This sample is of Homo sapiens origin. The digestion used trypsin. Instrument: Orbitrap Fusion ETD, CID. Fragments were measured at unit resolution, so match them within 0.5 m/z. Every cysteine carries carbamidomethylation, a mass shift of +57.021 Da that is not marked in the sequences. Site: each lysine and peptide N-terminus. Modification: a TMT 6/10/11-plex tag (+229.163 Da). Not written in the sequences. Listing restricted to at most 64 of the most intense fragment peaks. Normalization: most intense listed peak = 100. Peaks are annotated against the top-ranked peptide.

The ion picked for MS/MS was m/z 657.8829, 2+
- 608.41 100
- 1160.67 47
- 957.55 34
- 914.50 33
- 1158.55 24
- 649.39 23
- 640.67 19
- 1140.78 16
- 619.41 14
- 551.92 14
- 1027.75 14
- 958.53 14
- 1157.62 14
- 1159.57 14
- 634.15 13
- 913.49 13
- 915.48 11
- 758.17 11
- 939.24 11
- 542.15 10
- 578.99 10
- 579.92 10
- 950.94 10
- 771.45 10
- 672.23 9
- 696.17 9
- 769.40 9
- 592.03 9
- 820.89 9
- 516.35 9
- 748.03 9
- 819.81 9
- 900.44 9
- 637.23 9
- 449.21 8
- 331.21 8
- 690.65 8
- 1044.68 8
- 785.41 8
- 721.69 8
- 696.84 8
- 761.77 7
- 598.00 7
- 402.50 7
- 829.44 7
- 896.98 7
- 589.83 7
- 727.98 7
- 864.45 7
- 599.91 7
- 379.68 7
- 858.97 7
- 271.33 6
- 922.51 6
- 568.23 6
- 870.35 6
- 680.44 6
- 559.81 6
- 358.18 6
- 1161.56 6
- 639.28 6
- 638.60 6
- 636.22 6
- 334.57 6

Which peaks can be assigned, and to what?
271.33 = y2-NH3; 358.18 = b1; 516.35 = a3; 672.23 = b4; 771.45 = y6; 785.41 = b5; 900.44 = y7; 914.50 = b6; 915.48 = b6+i; 957.55 = y8; 958.53 = y8+i; 1027.75 = b7; 1140.78 = b8

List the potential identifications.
{"QGEQIEIIR": "99%"}

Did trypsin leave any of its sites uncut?
No missed sites.

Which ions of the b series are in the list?
b1, b4, b5, b6, b7 and b8.

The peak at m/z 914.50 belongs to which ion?
mz=914.50; ion=b6; description=the first 6 residues (QGEQIE), charge 1+

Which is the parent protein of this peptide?
FYN-binding protein 1 (FYB1, O15117), residues 533 to 541.